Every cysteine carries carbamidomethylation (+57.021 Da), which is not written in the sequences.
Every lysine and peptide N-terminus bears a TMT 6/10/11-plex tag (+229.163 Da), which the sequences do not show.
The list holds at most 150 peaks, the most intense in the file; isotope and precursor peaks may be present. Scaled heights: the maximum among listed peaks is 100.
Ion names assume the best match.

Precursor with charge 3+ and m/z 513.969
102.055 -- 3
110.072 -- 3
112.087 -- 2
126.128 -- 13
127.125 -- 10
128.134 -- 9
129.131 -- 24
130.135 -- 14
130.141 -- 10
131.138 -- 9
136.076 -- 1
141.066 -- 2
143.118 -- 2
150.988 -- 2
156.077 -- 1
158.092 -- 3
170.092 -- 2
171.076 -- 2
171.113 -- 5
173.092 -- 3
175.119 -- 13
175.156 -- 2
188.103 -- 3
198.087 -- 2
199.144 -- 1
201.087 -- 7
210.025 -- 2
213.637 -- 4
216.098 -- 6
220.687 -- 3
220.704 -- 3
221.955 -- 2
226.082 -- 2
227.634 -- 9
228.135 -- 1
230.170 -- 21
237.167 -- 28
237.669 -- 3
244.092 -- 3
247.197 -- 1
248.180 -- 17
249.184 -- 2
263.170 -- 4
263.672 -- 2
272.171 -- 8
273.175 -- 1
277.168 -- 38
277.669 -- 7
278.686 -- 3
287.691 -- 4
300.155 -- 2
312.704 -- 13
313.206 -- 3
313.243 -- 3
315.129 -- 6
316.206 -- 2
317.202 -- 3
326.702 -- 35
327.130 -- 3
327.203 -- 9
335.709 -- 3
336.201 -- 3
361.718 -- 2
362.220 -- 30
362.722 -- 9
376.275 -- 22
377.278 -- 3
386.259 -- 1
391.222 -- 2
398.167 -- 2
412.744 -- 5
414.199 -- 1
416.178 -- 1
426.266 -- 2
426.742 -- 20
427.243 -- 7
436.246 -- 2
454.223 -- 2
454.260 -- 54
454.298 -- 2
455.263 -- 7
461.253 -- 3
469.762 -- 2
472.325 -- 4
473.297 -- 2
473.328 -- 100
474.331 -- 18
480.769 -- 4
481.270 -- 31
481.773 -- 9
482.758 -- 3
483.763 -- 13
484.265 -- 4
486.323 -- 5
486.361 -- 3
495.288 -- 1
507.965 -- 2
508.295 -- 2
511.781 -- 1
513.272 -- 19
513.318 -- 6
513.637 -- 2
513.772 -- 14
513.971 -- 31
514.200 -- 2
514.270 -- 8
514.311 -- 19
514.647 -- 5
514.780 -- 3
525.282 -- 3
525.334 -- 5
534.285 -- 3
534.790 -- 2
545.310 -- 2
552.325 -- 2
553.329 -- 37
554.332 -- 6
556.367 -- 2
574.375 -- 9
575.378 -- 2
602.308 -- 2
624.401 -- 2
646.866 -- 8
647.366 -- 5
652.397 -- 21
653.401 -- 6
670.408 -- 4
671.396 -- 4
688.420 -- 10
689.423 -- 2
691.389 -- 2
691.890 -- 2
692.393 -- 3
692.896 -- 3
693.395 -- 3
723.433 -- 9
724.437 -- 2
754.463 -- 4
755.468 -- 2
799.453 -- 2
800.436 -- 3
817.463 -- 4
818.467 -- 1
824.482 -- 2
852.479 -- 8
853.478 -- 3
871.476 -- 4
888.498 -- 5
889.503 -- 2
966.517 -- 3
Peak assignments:
376.28,y1 +K
473.33,y2 +P
237.17,y2(2+)
574.38,y3 +T
287.69,y3(2+)
688.42,y4 +N
817.46,y5 +E
888.50,y6 +A
317.20,b1 +S
454.26,b2 +H
227.63,b2(2+)
553.33,b3 +V
277.17,b3(2+)
652.40,b4 +V
326.70,b4(2+)
723.43,b5 +A
362.22,b5(2+)
852.48,b6 +E
426.74,b6(2+)
966.52,b7 +N
483.76,b7(2+)
534.29,b8(2+) +T
556.37,y3-18
278.69,y3-18(2+)
670.41,y4-18
671.40,y4-17
335.71,y4-18(2+)
336.20,y4-17(2+)
799.45,y5-18
800.44,y5-17
871.48,y6-17
436.25,b2-18
525.28,b8-18(2+)
426.27,a2
525.33,a3
624.40,a4
824.48,a6
507.97,prec-18(3+)
143.12,int VA-28
171.11,int VA
173.09,int AE-28
188.10,int NT-28
198.09,int NT-18
199.14,int VV
201.09,int AE
216.10,int NT
226.08,int EN-18
244.09,int EN
300.16,int VAE
315.13,int AEN
414.20,int VAEN
416.18,int AENT
102.06,immonium E
110.07,immonium H
230.17,whole tag
126.13,tag reporter
127.13,tag reporter
128.13,tag reporter
129.13,tag reporter
130.14,tag reporter
130.14,tag reporter
131.14,tag reporter
228.14,b2(2+) iso1
237.67,y2(2+) iso1
277.67,b3(2+) iso1
327.20,b4(2+) iso1
362.72,b5(2+) iso1
377.28,y1 iso1
427.24,b6(2+) iso1
455.26,b2 iso1
474.33,y2 iso1
484.27,b7(2+) iso1
508.30,prec-18(3+) iso1
534.79,b8(2+) iso1
554.33,b3 iso1
575.38,y3 iso1
653.40,b4 iso1
689.42,y4 iso1
724.44,b5 iso1
818.47,y5 iso1
853.48,b6 iso1
889.50,y6 iso1
Likeliest peptide: SHVVAENTPK
Assignment confidence: almost certain, 99%
Theoretical neutral mass: 1538.8822 Da
Species: Oceanidesulfovibrio marinus
Peptide ends: one end was not made by the enzyme
Residues the ladder does not order: none

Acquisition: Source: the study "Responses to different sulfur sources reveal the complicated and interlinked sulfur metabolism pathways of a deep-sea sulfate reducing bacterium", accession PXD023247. The material is from Oceanidesulfovibrio marinus. Experimental condition: run type: fraction series; strain: CS1; material: cells. Proteins were digested with trypsin. Precursors were fragmented using HCD; instrument: Q Exactive Plus.